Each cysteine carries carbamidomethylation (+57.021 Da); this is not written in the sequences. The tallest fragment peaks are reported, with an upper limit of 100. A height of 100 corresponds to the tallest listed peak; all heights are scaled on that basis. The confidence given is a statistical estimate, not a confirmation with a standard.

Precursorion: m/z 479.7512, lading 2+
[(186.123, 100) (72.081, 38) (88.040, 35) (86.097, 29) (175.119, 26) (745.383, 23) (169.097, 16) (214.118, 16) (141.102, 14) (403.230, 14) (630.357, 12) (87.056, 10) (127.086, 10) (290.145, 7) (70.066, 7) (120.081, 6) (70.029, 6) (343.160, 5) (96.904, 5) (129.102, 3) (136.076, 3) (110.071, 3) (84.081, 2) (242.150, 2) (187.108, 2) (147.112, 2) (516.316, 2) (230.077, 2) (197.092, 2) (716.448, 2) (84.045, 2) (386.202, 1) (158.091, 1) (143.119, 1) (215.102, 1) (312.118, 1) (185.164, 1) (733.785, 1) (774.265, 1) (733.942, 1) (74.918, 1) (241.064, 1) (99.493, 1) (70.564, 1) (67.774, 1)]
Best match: NVDNLLDR, probability 0.99
PTMs: none
Precursor error: -0.1 ppm
Bond coverage: 6 of 7
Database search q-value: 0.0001
Observed mass: 957.488 Da
Residues the ladder does not order: N1-V2
Fragment matches:
72.081 → imm. V
86.097 → imm. L/I
87.056 → a(1)
88.040 → imm. D
158.091 → y(1)-NH3
175.119 → y(1)
186.123 → a(2)
187.108 → internal-VD-CO
197.092 → b(2)-NH3
214.118 → b(2)
215.102 → internal-VD
230.077 → internal-DN
290.145 → y(2)
312.118 → b(3)-NH3
343.160 → internal-DNL
386.202 → y(3)-NH3
403.230 → y(3)
516.316 → y(4)
630.357 → y(5)
745.383 → y(6)

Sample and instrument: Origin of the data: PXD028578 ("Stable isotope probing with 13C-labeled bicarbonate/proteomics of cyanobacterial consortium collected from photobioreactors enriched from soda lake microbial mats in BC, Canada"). Experimental condition: organism: cyanobacterial consortium (Candidatus Phormidium alkaliphilum with heterotrophic bacteria); material: cell pellet; treatment: 13C-bicarbonate (2% 13C); setting: stirred photobioreactor, 16:8 h light:dark. Digested with trypsin. The peptide ions were fragmented by HCD; the mass spectrometer was Q Exactive.